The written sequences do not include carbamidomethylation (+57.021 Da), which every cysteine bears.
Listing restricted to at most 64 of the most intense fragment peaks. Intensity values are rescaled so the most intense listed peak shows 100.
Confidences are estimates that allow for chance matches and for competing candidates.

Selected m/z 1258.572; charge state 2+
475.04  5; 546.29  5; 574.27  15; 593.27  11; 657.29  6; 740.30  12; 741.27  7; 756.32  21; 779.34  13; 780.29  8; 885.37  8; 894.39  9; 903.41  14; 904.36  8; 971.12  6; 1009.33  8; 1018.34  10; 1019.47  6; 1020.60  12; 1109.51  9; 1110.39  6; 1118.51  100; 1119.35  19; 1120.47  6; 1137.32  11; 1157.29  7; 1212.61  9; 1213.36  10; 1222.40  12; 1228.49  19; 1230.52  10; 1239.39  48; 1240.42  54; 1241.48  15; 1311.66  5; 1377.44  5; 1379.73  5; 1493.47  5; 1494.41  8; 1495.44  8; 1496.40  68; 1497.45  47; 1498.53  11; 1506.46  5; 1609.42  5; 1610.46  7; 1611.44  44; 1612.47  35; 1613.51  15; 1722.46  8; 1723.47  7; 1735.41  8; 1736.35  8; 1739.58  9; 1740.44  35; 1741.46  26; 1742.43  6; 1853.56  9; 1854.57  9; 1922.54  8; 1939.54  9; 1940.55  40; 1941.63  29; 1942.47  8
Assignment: DYPVVSIEDPFDQDDWGAWQK(+6)
Assignment confidence: 90%
Modifications: a heavy SILAC label on K21
Formula: C109[13C]6H156N26O38
Calculated mass: 2515.1275 Da
Share of listed intensity explained: 11%
Bonds covered: 6 of 20
Source protein: Alpha-enolase (ENO1, P06733)
Protein positions: 286-306
Observed mass: 2515.129 Da
Residues the ladder does not order: D1-V4, S6-E8, P10-D12, Q13-D15, W16-K21
Peaks accounted for: b4 (475.04), a5 (546.29), b5 (574.27), b7-H2O (756.32), b8-H2O (885.37), b8 (903.41), b8+i (904.36), b9 (1018.34), b9+i (1019.47), b12 (1377.44), b15 (1735.41), b15+i (1736.35)

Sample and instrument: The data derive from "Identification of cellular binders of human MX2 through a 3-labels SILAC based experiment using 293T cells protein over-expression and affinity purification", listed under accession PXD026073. The specimen is from Homo sapiens. Conditions of this sample: strain: 293T; material: cell lysate; extract: streptavidin affinity purification. Proteolytic enzyme: trypsin. Recorded on LTQ Orbitrap Velos. Fragments were measured at unit resolution, so match them within 0.5 m/z.